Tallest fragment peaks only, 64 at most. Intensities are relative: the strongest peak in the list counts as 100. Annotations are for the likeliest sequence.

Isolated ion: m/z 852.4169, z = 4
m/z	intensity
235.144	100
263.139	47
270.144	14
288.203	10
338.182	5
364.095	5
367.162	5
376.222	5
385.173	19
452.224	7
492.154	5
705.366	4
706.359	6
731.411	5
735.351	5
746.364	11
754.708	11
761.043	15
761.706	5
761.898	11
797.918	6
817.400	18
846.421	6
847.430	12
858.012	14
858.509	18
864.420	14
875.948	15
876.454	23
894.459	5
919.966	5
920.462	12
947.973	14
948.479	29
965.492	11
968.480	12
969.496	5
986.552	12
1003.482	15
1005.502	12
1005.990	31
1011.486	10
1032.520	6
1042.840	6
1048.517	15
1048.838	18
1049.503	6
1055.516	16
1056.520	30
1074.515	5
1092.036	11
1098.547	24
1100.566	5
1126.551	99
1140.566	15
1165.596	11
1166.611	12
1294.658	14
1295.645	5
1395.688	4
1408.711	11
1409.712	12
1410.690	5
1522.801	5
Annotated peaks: 338.182 [y_2 +YR], 452.224 [y_3 +N], 1410.690 [y_11], 797.918 [y_13^2 +AL], 920.462 [y_16^2 +SGT], 761.043 [y_21^3], 1048.838 [y_29^3], 263.139 [b_2 +YV], 376.222 [b_3 +L], 968.480 [b_8], 1055.516 [b_9 +S], 1126.551 [b_10 +A], 1294.658 [b_12 +PA], 1395.688 [b_13 +T], 1049.503 [y_8-NH3], 235.144 [a_2], 270.144 [internal PAT], 385.173 [internal PATD]
ID: YVLTGRYDSAPATDGSGTALGWTVAW(ox)KNNYR (prob. 0.20); or YVLTGRYDSAPATDGSGTALGW(ox)TVAWKNNYR (prob. 0.15)
Observed mass: 3405.638 Da

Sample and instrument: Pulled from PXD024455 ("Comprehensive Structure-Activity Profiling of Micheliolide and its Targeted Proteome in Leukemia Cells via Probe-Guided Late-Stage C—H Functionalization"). The sample originates from Homo sapiens. Conditions of this sample: strain: M9-ENL1; material: cell lysate; extract: neutravidin pull-down with biotinylated micheliolide probe. The proteins underwent trypsin digestion. Instrument: Q Exactive Plus, HCD.